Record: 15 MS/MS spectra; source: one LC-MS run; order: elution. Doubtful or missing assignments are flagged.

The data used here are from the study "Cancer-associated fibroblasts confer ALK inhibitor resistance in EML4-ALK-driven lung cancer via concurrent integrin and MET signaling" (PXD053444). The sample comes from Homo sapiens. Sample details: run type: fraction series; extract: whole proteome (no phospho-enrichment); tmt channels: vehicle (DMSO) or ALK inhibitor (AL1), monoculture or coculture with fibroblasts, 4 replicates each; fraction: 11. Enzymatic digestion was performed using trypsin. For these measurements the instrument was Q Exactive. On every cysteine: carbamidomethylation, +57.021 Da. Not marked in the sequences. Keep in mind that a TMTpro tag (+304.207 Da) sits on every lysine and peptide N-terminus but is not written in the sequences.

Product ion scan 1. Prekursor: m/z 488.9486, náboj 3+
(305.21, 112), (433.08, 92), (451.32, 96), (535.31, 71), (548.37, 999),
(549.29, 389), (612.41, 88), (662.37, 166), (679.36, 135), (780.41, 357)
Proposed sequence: TESGTHPK
How sure: very high, 99%
Chemical formula: C51[13C]14H107N13[15N]4O20; Theoretical neutral mass: 1463.8229 Da; Matched intensity: 71%; Cleavages seen: 5 of 7; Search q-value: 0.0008
Assignments:
(305.21, 112) "intact tag", (433.08, 92) "none", (451.32, 96) "y1", (535.31, 71) "b2", (548.37, 999) "y2",
(549.29, 389) "none", (612.41, 88) "none", (662.37, 166) "none", (679.36, 135) "b4", (780.41, 357) "b5"

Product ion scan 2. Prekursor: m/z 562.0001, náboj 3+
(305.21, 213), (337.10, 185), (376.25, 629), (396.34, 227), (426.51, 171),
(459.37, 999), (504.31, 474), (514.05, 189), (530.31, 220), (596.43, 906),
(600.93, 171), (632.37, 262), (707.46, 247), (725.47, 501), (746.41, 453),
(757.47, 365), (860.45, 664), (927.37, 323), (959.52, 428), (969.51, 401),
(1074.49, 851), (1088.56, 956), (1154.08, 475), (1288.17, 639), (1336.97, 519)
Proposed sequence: no reliable match

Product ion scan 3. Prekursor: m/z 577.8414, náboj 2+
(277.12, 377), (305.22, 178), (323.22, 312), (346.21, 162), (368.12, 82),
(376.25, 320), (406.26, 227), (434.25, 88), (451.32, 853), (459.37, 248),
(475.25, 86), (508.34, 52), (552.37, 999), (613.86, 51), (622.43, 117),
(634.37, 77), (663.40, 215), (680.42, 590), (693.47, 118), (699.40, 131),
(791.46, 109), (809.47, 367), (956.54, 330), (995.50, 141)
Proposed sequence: no peptide assigned

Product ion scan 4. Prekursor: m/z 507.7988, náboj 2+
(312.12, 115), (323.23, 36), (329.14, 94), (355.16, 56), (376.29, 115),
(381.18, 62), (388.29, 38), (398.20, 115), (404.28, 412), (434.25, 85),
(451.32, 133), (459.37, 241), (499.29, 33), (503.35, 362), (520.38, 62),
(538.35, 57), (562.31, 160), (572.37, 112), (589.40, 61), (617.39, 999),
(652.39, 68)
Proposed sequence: unknown

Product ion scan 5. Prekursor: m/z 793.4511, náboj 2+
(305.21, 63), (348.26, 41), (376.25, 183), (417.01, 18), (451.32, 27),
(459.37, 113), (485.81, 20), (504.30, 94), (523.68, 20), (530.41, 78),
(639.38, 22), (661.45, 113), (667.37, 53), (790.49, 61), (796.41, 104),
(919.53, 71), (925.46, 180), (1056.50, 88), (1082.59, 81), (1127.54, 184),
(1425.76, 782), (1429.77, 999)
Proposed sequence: unidentified

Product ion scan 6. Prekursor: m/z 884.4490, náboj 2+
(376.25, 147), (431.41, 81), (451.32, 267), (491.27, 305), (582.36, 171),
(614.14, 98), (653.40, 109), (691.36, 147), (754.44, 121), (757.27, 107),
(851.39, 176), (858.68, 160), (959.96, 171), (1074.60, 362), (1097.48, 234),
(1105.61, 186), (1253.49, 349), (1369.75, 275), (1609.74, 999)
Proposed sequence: ADAECYTAMK
How sure: very high, 99%
Chemical formula: C63[13C]14H124N14[15N]4O24S2; Theoretical neutral mass: 1766.8828 Da; Matched intensity: 31%; Cleavages seen: 7 of 9; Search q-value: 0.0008
Assignments:
(376.25, 147) "b1", (431.41, 81) "none", (451.32, 267) "y1", (491.27, 305) "none", (582.36, 171) "y2",
(614.14, 98) "none", (653.40, 109) "y3", (691.36, 147) "b4", (754.44, 121) "y4", (757.27, 107) "none",
(851.39, 176) "b5", (858.68, 160) "none", (959.96, 171) "none", (1074.60, 362) "none", (1097.48, 234) "b7-H2O",
(1105.61, 186) "none", (1253.49, 349) "none", (1369.75, 275) "none", (1609.74, 999) "none"

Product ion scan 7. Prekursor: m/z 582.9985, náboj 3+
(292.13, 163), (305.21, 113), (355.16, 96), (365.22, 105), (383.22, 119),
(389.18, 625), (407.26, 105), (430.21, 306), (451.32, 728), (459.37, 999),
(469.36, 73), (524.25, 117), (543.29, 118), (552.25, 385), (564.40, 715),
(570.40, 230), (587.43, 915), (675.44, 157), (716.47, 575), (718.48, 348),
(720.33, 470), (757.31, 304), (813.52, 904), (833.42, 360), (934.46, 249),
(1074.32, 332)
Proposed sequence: unknown

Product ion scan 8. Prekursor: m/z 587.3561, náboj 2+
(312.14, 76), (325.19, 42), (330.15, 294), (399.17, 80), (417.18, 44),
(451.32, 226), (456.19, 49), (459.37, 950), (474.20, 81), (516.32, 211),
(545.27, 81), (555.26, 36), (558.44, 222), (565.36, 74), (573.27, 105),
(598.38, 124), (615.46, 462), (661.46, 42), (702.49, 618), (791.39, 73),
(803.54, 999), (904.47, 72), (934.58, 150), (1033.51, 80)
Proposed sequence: unidentified

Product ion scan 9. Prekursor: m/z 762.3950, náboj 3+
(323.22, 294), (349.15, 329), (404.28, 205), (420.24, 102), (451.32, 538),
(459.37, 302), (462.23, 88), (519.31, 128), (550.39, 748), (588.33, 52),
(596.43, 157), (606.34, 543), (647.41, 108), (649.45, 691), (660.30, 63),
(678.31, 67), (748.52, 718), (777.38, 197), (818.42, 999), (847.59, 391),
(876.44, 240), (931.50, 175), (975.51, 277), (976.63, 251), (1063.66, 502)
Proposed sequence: not identified

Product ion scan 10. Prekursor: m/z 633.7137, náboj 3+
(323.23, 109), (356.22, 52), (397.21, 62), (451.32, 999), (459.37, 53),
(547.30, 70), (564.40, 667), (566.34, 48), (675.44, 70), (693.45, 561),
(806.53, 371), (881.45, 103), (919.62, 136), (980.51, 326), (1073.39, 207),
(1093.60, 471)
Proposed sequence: QSMLESLLEIK
How sure: moderate, 80%
Assignments:
(323.23, 109) "none", (356.22, 52) "internal LLE", (397.21, 62) "none", (451.32, 999) "y1", (459.37, 53) "none",
(547.30, 70) "none", (564.40, 667) "y2", (566.34, 48) "none", (675.44, 70) "y3-H2O", (693.45, 561) "y3",
(806.53, 371) "y4", (881.45, 103) "none", (919.62, 136) "y5", (980.51, 326) "b6", (1073.39, 207) "none",
(1093.60, 471) "b7"

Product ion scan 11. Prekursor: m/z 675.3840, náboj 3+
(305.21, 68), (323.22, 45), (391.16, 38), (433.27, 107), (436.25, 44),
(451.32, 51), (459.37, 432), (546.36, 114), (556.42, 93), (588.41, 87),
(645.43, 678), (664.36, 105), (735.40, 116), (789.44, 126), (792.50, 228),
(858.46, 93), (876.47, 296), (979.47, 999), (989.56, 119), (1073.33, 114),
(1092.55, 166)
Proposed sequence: no peptide assigned

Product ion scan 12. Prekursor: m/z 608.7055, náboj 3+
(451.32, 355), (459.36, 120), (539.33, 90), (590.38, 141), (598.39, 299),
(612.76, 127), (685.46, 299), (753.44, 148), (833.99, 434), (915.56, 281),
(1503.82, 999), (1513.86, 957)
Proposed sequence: TLAYRGFIFK
How sure: very high, 99%
Chemical formula: C76[13C]14H140N16[15N]4O19; Theoretical neutral mass: 1823.0955 Da; Matched intensity: 29%; Cleavages seen: 5 of 9; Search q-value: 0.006
Assignments:
(451.32, 355) "y1", (459.36, 120) "none", (539.33, 90) "none", (590.38, 141) "b3", (598.39, 299) "y2",
(612.76, 127) "none", (685.46, 299) "none", (753.44, 148) "b4", (833.99, 434) "none", (915.56, 281) "y5",
(1503.82, 999) "none", (1513.86, 957) "none"

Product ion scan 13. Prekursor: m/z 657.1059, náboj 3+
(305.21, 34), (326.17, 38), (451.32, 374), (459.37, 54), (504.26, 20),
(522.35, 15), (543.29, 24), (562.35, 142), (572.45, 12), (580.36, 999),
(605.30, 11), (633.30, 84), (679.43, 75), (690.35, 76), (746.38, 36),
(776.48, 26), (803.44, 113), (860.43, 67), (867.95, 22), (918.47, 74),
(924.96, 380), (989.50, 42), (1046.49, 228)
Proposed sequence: no confident match

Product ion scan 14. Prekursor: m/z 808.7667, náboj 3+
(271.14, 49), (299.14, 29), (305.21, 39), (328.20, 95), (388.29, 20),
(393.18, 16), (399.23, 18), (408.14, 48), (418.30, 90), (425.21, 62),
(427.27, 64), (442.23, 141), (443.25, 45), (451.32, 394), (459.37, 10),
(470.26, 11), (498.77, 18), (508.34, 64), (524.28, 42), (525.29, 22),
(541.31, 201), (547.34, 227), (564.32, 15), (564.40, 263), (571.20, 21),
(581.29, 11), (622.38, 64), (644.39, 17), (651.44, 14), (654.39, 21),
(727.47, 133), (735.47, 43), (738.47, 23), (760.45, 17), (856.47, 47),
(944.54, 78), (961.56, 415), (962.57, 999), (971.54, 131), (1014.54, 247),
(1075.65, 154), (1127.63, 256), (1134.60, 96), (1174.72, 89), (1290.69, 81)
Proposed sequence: IEPPDTGLYYDEYLK
How sure: very high, 99%
Chemical formula: C101[13C]14H172N18[15N]4O34; Theoretical neutral mass: 2423.2757 Da; Matched intensity: 41%; Cleavages seen: 11 of 14; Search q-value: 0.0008
Assignments:
(271.14, 49) "none", (299.14, 29) "none", (305.21, 39) "none", (328.20, 95) "none", (388.29, 20) "none",
(393.18, 16) "none", (399.23, 18) "none", (408.14, 48) "none", (418.30, 90) "b1", (425.21, 62) "none",
(427.27, 64) "none", (442.23, 141) "none", (443.25, 45) "none", (451.32, 394) "y1", (459.37, 10) "none",
(470.26, 11) "none", (498.77, 18) "none", (508.34, 64) "none", (524.28, 42) "none", (525.29, 22) "none",
(541.31, 201) "none", (547.34, 227) "b2", (564.32, 15) "none", (564.40, 263) "y2", (571.20, 21) "internal YYDE",
(581.29, 11) "internal PPDTGL", (622.38, 64) "none", (644.39, 17) "b3", (651.44, 14) "none", (654.39, 21) "none",
(727.47, 133) "y3", (735.47, 43) "none", (738.47, 23) "none", (760.45, 17) "none", (856.47, 47) "b5",
(944.54, 78) "none", (961.56, 415) "none", (962.57, 999) "none", (971.54, 131) "y5", (1014.54, 247) "b7",
(1075.65, 154) "none", (1127.63, 256) "b8", (1134.60, 96) "y6", (1174.72, 89) "none", (1290.69, 81) "b9"

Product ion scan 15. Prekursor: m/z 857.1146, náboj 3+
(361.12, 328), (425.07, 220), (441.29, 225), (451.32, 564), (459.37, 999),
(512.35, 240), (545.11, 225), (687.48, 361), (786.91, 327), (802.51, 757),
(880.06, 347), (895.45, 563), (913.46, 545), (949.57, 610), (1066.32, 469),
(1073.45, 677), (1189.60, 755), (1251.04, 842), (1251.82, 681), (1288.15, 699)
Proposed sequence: no reliable match